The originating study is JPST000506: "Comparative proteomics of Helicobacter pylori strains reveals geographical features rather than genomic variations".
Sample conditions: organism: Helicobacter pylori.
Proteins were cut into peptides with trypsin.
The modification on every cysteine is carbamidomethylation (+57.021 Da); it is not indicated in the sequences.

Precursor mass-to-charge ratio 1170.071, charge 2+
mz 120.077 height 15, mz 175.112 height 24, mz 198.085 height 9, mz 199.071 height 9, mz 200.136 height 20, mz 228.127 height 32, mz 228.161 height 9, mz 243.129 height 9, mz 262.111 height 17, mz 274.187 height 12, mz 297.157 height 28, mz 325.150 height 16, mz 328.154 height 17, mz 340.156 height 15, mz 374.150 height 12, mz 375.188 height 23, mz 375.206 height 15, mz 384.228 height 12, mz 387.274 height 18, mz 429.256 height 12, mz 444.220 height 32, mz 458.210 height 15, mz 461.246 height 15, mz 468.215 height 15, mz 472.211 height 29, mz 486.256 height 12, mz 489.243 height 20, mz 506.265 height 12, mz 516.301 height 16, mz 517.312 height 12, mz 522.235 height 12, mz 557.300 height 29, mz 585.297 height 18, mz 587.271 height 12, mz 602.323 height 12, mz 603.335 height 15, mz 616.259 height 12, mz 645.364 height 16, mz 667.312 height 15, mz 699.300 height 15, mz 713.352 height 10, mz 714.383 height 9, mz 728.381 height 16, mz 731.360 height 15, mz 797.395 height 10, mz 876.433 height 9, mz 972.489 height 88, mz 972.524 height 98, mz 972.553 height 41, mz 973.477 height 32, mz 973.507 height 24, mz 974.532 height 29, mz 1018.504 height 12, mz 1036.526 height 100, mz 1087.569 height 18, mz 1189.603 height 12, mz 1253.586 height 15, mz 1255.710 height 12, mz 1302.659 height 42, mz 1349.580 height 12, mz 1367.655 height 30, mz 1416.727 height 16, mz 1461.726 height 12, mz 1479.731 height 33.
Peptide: AGVFNIEELNTDPFM[Oxidation]EELVR
Confidence in the match: almost certain, 99%
Runners-up: none in contention
Explained intensity: 37%
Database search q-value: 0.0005
Order taken from the database: A1-F4, T11-D12, P13-M15, V19-R20
Peak identities: y2 at 274.187; y3 at 387.274; y5 at 645.364; y8 at 1036.526; y12 at 1479.731; b4 at 375.206; b5 at 489.243; b6 at 602.323; b7 at 731.360; b9 at 973.507; b10 at 1087.569; y8-CH4SO at 972.524; y8-H2O at 1018.504; y11-NH3 at 1349.580; y12-H2O at 1461.726; b5-NH3 at 472.211; b6-NH3 at 585.297; b7-H2O at 713.352; a3 at 200.136